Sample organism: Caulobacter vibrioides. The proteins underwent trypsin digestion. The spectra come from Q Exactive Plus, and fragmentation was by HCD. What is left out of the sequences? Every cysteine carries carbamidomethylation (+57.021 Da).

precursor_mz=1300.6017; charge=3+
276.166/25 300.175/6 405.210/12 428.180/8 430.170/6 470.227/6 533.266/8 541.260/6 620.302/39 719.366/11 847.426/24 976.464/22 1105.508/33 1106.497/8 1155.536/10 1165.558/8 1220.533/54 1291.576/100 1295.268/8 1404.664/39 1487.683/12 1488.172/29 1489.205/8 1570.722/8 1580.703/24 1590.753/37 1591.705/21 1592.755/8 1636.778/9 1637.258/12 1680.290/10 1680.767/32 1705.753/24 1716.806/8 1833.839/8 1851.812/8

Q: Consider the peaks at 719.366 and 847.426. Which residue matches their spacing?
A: It works out to 128.060, which fits glutamine (Q) (residue mass 128.059).

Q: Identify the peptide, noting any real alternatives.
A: LSGPDASLNAPLRADGESEWQDWLADEEQVSQETR
Match confidence: near certain
Other candidates: none in contention

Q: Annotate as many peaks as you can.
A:
y11: 1291.576
y10: 1220.533
y12: 1404.664
y5: 620.302
y13: 1590.753
y9: 1105.508
y25++ iso1: 1488.172
y2: 276.166
y14: 1705.753
y7: 847.426
y8: 976.464
y3: 405.210
y25++: 1487.683
y6: 719.366
y29++: 1680.290
b22++: 1155.536
y28++: 1636.778
y4: 533.266
y15: 1833.839
b5: 470.227
b6: 541.260
int(WQD): 430.170